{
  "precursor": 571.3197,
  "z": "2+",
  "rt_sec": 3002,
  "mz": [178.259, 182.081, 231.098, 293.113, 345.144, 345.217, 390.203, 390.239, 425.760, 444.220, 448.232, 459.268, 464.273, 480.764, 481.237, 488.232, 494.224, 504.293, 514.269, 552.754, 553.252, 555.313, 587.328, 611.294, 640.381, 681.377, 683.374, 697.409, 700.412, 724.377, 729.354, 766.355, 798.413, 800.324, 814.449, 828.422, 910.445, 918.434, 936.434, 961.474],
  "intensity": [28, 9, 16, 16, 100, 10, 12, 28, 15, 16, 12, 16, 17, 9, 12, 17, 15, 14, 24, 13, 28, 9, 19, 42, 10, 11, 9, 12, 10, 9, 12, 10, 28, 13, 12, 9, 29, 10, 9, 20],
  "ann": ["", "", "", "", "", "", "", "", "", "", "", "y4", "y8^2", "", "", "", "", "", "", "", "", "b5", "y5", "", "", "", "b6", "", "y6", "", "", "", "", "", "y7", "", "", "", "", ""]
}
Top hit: DVLNIQGVQR
Match confidence: 0.90
Modifications: none; Elemental formula: C48H84N16O16; Calculated mass: 1140.6251 Da; Error: -0.2 ppm; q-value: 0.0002; From protein: Cytoplasmic dynein 1 heavy chain 1 (DYNC1H1, Q14204); Order not shown by the fragments: D1-V2, G7-R10
Likely interfering peptide: TENDIRVM(ox)F, charge 2, m/z 570.77; its peaks: 231.098 (b2), 681.377 (y5), 729.354 (b6), 828.422 (b7), 910.445 (y7)

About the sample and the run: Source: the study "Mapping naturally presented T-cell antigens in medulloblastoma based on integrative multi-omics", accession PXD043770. Organism: Homo sapiens. Sample conditions: material: brain tumor tissue; clinical group: medulloblastoma; extract: HLA class I immunoprecipitation (W6/32). The peptides were not produced by a protease digestion step. Tandem mass spectra were obtained on Orbitrap Fusion Lumos by means of CID fragmentation.